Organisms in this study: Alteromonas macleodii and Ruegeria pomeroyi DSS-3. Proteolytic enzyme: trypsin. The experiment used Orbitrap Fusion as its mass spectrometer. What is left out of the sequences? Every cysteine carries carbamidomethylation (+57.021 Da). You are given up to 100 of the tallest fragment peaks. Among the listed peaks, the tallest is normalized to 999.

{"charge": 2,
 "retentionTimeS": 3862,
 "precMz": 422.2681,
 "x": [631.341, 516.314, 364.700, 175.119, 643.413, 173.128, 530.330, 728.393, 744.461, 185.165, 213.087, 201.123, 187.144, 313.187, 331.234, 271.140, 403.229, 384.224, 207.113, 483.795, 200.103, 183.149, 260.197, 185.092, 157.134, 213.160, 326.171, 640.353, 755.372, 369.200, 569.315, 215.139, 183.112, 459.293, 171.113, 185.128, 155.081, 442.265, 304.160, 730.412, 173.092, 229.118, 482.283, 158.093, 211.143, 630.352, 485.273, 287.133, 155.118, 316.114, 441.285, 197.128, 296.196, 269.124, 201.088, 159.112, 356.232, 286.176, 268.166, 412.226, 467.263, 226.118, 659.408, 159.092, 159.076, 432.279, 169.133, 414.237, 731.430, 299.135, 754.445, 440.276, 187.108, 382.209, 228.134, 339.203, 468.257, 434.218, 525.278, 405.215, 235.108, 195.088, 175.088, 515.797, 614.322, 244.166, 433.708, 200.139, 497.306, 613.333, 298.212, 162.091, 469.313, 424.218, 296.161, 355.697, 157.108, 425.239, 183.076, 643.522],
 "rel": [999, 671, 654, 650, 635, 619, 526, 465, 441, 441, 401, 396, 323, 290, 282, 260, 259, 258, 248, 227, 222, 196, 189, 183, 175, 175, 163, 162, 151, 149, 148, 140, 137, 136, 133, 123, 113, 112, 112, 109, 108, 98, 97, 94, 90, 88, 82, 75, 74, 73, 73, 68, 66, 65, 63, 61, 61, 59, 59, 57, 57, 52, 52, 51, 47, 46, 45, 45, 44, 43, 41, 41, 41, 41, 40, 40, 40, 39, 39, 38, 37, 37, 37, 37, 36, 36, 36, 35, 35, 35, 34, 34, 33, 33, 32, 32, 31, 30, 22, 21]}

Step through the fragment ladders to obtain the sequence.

At charge 2+, a precursor m/z of 422.2681 gives a neutral mass of 842.522 Da.

In the y series, reading runs from the C-terminus and begins at water plus a proton (19.018):
y2 260.197: +241.179 = perhaps K + L/I (order unknown)
y3 331.234: +71.037 = A
y4 459.293: +128.059 = Q
y5 530.330: +71.037 = A
y6 643.413: +113.083 = L/I
y7 744.461: +101.048 = T
Mass difference, last y ion to MH+: 99.07 = V

Combined: VTLAQA[241.179 Da]. These steps give only the mass of each gap. Mass does not tell L from I, so L stands for either.

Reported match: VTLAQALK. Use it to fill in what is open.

241.179 Da is LK, whose residues add up to 241.179.
Calculated mass 842.523 Da; observed 842.522 Da.

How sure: 0.99
Ions assigned: 643.41 y6; 173.13 a2; 530.33 y5; 744.46 y7; 201.12 b2; 313.19 int LAQ; 331.23 y3; 271.14 int AQA; 384.22 int LAQA; 260.20 y2; 183.11 b2-H2O; 459.29 y4; 442.27 y4-NH3; 441.29 y4-H2O; 296.20 b3-H2O; 286.18 int TLA; 268.17 int TLA-H2O; 414.24 int TLAQ
Another precursor seems to contribute: LPDLVER (2+), giving 175.12 y1; 211.14 b2; 304.16 y2; 326.17 b3; 403.23 y3; 516.31 y4; 631.34 y5; 728.39 y6